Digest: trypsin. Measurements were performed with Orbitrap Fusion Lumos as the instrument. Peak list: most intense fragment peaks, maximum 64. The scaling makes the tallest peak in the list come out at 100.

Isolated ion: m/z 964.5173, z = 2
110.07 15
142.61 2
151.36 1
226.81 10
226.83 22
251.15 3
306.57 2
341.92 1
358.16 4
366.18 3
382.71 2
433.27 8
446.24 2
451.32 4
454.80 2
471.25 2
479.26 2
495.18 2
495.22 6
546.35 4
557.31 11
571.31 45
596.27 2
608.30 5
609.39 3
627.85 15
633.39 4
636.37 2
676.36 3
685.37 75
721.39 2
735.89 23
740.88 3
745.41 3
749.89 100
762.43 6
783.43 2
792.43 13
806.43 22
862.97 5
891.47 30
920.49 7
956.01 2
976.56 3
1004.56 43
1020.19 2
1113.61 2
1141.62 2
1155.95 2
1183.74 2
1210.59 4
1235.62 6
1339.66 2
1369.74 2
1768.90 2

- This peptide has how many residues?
  It contains 14 residues.

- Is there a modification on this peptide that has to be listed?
  Yes. Mods: a TMTpro tag on the N-terminus.

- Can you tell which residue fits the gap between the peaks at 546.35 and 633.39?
  Taking the difference yields 87.04, in agreement with serine (S), residue mass 87.03.

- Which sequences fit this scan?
  (+304.21)-QISEELHLDEILNA 99%

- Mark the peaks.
  110.07 imm(H), 251.15 LH internal, 358.16 LDE internal, 366.18 HLD internal, 433.27 b1+, 471.25 LDEI internal, 479.26 LHLD internal, 495.22 HLDE internal, 546.35 b2+, 571.31 b7++, 627.85 b8++, 633.39 b3+, 676.36 b9-H2O++, 685.37 b9++, 740.88 b10-H2O++, 745.41 b4-NH3+, 749.89 b10++, 762.43 b4+, 806.43 b11++, 862.97 b12++, 891.47 b5+, 976.56 a6+, 1004.56 b6+, 1113.61 a7+, 1141.62 b7+

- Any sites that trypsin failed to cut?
  No, none.

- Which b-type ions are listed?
  b1, b2, b3, b4, b5, b6, b7, b8, b9, b10, b11 and b12.

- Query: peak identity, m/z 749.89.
  m/z 749.89: b10++, the first 10 residues (QISEELHLDE), charge 2+.

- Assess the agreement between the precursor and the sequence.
  The calculated value is m/z 964.5184, and the resulting error is -1.2 ppm.